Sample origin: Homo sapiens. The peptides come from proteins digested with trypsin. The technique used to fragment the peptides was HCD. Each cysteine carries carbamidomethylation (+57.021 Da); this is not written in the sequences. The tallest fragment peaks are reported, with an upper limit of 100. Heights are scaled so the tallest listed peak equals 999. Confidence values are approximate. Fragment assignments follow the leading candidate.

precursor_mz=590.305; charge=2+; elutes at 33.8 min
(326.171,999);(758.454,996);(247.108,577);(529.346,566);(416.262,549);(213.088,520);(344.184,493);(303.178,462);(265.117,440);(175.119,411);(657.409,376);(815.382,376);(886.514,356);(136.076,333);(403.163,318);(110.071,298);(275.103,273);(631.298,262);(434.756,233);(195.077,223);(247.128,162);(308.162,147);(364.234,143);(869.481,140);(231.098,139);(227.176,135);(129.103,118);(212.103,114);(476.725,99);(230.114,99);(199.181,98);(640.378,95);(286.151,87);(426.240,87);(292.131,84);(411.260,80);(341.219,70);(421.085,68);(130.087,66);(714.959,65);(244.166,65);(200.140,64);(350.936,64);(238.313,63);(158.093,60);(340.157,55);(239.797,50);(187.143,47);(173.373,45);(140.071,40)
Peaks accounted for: y6 = 758.45 | y4 = 529.35 | y3 = 416.26 | y2 = 303.18 | a2 = 265.12 | y1 = 175.12 | y5 = 657.41 | y7 = 886.51 | immonium Y = 136.08 | b3-H2O = 403.16 | b2-H2O = 275.10 | y7-H2O 2+ = 434.76 | y7-NH3 = 869.48 | int LI = 227.18 | int QT-H2O = 212.10 | int QT = 230.11 | int LI-CO = 199.18 | y5-NH3 = 640.38 | y2-NH3 = 286.15 | int YQ = 292.13 | y1-NH3 = 158.09
Leading candidate: EYQTQLIQR selected as M+1 (confidence 65%); else EYQ(+0.98)TQLIQR (confidence 25%)
Taxon: Homo sapiens